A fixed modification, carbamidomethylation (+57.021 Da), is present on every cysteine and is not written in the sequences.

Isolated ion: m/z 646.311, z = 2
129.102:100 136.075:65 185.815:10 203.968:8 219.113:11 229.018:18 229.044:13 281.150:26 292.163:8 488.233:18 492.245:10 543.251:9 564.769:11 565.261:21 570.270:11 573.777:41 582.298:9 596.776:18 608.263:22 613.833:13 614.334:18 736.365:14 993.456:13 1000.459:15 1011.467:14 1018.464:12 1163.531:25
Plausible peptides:
1) KYNSDKSSTYV, probability 0.99
PTMs: none | Molecular formula: C56H86N14O21 | Intensity explained: 36% | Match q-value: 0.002 | Protein match: Cathepsin D (CTSD, P07339) | Residues: 122-132 | Taxon: Homo sapiens | Residues whose order the peaks leave open: N3-D5, S7-T9, Y10-V11
Fragment annotation: [(136.08, "Imm-Y"), (281.15, "y2"), (292.16, "b2"), (608.26, "b5"), (736.37, "b6"), (993.46, "b9-H2O"), (1000.46, "y9"), (1011.47, "b9"), (1163.53, "y10")]

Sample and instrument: Species sampled: Homo sapiens. Sample details: material: frontal cortex; clinical group: Alzheimer's disease. Cleaved with Lys-N. The peptide ions were fragmented by HCD; the mass spectrometer was Orbitrap Eclipse.